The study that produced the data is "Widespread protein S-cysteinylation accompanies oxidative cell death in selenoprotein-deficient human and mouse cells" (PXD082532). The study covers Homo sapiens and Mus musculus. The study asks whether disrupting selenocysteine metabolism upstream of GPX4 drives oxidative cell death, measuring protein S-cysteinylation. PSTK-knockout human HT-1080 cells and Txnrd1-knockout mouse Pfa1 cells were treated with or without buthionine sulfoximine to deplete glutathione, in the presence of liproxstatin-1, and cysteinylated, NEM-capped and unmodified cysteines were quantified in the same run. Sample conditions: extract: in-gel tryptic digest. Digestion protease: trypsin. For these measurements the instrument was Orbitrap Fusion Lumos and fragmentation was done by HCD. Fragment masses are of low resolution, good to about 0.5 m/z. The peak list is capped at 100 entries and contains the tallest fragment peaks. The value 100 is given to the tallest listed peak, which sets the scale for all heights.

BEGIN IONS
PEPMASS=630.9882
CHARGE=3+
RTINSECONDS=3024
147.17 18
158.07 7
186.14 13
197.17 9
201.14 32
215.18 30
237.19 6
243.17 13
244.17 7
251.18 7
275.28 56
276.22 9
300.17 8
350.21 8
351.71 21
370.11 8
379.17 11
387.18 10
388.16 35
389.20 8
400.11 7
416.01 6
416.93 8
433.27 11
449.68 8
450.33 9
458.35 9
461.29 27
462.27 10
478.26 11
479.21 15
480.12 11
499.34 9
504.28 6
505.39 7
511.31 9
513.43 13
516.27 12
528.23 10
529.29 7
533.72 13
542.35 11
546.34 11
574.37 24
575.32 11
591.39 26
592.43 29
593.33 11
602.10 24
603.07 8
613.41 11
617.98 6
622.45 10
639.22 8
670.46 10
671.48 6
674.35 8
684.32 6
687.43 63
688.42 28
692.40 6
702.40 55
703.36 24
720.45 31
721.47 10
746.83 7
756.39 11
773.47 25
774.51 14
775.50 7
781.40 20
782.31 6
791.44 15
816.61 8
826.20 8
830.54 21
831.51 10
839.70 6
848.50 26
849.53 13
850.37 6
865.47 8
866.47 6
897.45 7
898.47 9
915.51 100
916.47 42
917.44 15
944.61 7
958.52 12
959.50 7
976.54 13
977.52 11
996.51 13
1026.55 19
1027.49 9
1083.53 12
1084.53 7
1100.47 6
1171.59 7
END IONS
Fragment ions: 147.17 y1+ | 201.14 y2-NH3+ | 215.18 a2+ | 243.17 b2+ | 275.28 y3+ | 388.16 y4+ | 389.20 y4+ iso1 | 458.35 y8++ | 461.29 b4-H2O+ | 462.27 b4-H2O+ iso1 | 479.21 b4+ | 499.34 y5-NH3+ | 516.27 y5+ | 574.37 b5-H2O+ | 575.32 b5-H2O+ iso1 | 592.43 b5+ | 593.33 b5+ iso1 | 613.41 y6-NH3+ | 622.45 b11-H2O++ | 687.43 y7+ | 702.40 b6-H2O+ | 703.36 b6-H2O+ iso1 | 720.45 b6+ | 721.47 b6+ iso1 | 773.47 b7-H2O+ | 774.51 b7-H2O+ iso1 | 791.44 b7+ | 830.54 b8-H2O+ | 831.51 b8-H2O+ iso1 | 848.50 b8+ | 849.53 b8+ iso1 | 898.47 y8-NH3+ | 915.51 y8+ | 916.47 y8+ iso1 | 958.52 b9-H2O+ | 976.54 b9+ | 1026.55 y9-NH3+ | 1027.49 y9-NH3+ iso1 | 1083.53 y10-NH3+ | 1084.53 y10-NH3+ iso1 | 1100.47 y10+ | 1171.59 y11+
Call: EIVHIQAGQC(nem)GNQIGAK [weak, 50%]; else EIVHLQAGQC(nem)GNQIGAK [weak, 50%]
The I/L forms fit the peaks equally well.
Neutral mass: 1889.943 Da